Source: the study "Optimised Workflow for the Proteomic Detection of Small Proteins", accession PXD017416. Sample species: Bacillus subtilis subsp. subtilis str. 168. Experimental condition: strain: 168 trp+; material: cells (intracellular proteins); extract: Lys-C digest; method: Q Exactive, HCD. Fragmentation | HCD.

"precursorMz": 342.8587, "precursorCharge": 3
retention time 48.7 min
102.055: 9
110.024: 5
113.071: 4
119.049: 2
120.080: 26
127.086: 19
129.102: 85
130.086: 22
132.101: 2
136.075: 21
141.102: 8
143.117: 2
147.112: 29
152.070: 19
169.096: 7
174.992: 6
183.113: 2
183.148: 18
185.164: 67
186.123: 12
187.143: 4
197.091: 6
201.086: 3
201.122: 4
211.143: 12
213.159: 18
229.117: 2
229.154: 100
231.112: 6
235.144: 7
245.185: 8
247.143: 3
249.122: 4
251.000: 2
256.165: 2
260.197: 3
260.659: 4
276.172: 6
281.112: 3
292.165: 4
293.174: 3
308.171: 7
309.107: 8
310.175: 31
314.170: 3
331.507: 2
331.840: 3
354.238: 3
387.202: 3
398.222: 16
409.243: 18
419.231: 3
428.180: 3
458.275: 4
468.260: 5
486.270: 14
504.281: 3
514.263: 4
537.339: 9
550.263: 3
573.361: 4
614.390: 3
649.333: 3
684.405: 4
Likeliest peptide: NVEFKVYK (0.99)
Chemical formula: C49H75N11O13
Error: -0.3 ppm
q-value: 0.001
Protein: Large ribosomal subunit protein uL10 (rplJ, P42923)
Protein positions: 49-56
Neutral mass: 1025.554 Da
Stretches of unproven order: N1-E3
Explained peaks:
ion	m/z
y1	147.112
y2	310.175
y3	409.243
y4	537.339
y5	684.405
y1-18	129.102
y1-17	130.086
y2-18	292.165
y4-17^2	260.659
y6-18^2	398.222
b2-17	197.091
a2	186.123
int. VEFK	504.281
imm(E)	102.055
imm(F)	120.080
imm(Y)	136.075